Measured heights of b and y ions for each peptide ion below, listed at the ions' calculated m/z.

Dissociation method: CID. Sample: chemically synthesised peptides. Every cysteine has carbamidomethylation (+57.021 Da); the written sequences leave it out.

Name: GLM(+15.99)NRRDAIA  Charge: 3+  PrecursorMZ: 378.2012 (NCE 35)
171.113:13 b2
203.139:4 y2
273.156:1 y5 2+
274.176:1 y3
294.650:1 b5 2+
318.148:4 b3
372.700:1 b6 2+
408.228:21 y7 2+
430.214:6 b7 2+
432.191:1 b4
465.732:122 b8 2+
481.745:221 y8 2+
522.274:999 b9 2+
538.287:1 y9 2+
588.292:1 b5
701.405:1 y6
859.420:1 b7
962.484:1 y8

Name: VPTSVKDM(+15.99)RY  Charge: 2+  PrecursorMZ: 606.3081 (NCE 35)
182.081:17 y1
197.128:28 b2
298.176:31 b3
306.689:2 b6 2+
338.182:26 y2
364.203:8 b7 2+
364.673:8 y5 2+
385.208:55 b4
414.208:16 y6 2+
457.724:70 y7 2+
484.277:126 b5
485.218:999 y3
508.247:235 y8 2+
515.771:616 b9 2+
556.774:774 y9 2+
600.245:40 y4
612.372:36 b6
727.398:714 b7
728.340:490 y5
827.408:65 y6
874.434:7 b8
914.440:126 y7
1015.488:135 y8
1030.535:28 b9
1112.541:17 y9

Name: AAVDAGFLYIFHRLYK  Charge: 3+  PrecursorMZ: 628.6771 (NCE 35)
212.134:3 y3 2+
242.150:24 b3
290.184:1 y4 2+
310.176:2 y2
357.177:18 b4
423.260:1 y3
428.214:24 b5
432.248:4 y6 2+
485.235:8 b6
570.322:13 y8 2+
579.361:3 y4
632.304:1 b7
653.335:3 b12 2+
700.398:42 y10 2+
716.420:2 y5
728.909:299 y11 2+
745.388:4 b8
764.427:227 y12 2+
863.489:12 y6
869.459:6 b15 2+
871.475:999 y14 2+
906.993:43 y15 2+
908.451:16 b9
976.573:1 y7
1021.535:1 b10
1168.604:1 b11

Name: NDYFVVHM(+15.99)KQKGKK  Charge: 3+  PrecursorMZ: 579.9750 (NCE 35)
230.077:156 b2
275.208:5 y2
294.695:2 y5 2+
332.229:24 y3
358.742:15 y6 2+
393.140:285 b3
432.260:55 y7 2+
438.206:4 b7 2+
460.324:24 y4
500.790:143 y8 2+
540.209:56 b4
550.324:275 y9 2+
588.383:15 y5
599.858:266 y10 2+
639.277:41 b5
673.392:699 y11 2+
703.848:49 b11 2+
716.478:17 y6
732.359:17 b12 2+
738.346:27 b6
754.924:999 y12 2+
796.406:632 b13 2+
812.437:159 y13 2+
863.513:12 y7
875.405:28 b7
1000.572:7 y8
1022.440:4 b8
1099.641:1 y9
1150.535:4 b9
1198.709:1 y10
1278.594:1 b10
1406.688:1 b11

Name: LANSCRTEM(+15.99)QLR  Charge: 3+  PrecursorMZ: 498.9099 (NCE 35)
144.605:1 y2 2+
175.119:3 y1
185.128:86 b2
282.152:1 y4 2+
288.203:2 y2
299.171:13 b3
346.673:1 y5 2+
351.671:2 b6 2+
386.203:12 b4
397.197:2 y6 2+
402.195:7 b7 2+
416.262:6 y3
466.716:37 b8 2+
475.248:23 y7 2+
540.234:4 b9 2+
546.234:4 b5
555.263:43 y8 2+
563.297:19 y4
598.779:150 y9 2+
604.263:7 b10 2+
655.801:999 y10 2+
660.805:5 b11 2+
691.319:226 y11 2+
692.340:27 y5
702.335:1 b6
793.387:3 y6
803.383:6 b7
932.425:1 b8

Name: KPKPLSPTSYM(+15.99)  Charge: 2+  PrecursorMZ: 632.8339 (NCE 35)
226.155:367 b2
326.213:7 b6 2+
329.117:288 y2
354.250:186 b3
416.149:131 y3
425.263:18 b8 2+
451.303:24 b4
468.779:78 b9 2+
517.196:34 y4
520.260:35 y9 2+
550.311:794 b10 2+
564.387:236 b5
568.786:390 y10 2+
614.249:999 y5
651.419:457 b6
701.281:234 y6
748.472:23 b7
814.365:47 y7
849.519:233 b8
911.418:464 y8
936.551:327 b9
1039.513:388 y9
1099.615:539 b10
1136.566:106 y10

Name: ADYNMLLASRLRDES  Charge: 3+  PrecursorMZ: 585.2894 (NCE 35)
187.071:33 b2
235.092:1 y2
310.156:1 y5 2+
350.119:16 y3
350.135:16 b3
388.206:5 y6 2+
431.723:23 y7 2+
464.178:44 b4
467.241:112 y8 2+
506.221:5 y4
523.783:311 y9 2+
568.282:18 b10 2+
580.325:22 y10 2+
595.218:14 b5
619.305:13 y5
624.824:2 b11 2+
645.845:294 y11 2+
702.867:297 y12 2+
702.874:297 b12 2+
708.302:11 b6
760.388:22 b13 2+
784.398:999 y13 2+
821.386:8 b7
824.909:19 b14 2+
841.912:146 y14 2+
862.438:1 y7
892.423:3 b8
933.475:1 y8
979.455:1 b9
1046.559:1 y9

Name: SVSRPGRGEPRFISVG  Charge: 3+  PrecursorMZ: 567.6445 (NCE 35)
175.108:21 y2
187.108:70 b2
262.140:12 y3
264.150:1 b5 2+
274.140:9 b3
370.712:240 b7 2+
375.224:10 y4
388.227:29 y7 2+
399.222:99 b8 2+
430.241:151 b4
463.744:999 b9 2+
481.259:127 y9 2+
512.270:85 b10 2+
522.292:70 y5
527.294:131 b5
584.315:24 b6
587.820:20 y11 2+
590.321:43 b11 2+
636.346:315 y12 2+
678.393:18 y6
714.397:5 y13 2+
720.397:26 b13 2+
740.416:177 b7
757.913:139 y14 2+
763.913:31 b14 2+
775.446:821 y7
797.438:5 b8
807.447:19 y15 2+
813.447:17 b15 2+
904.489:14 y8
926.480:11 b9
961.510:112 y9
1023.533:1 b10
1117.611:1 y10
1271.686:1 y12
1439.787:1 b13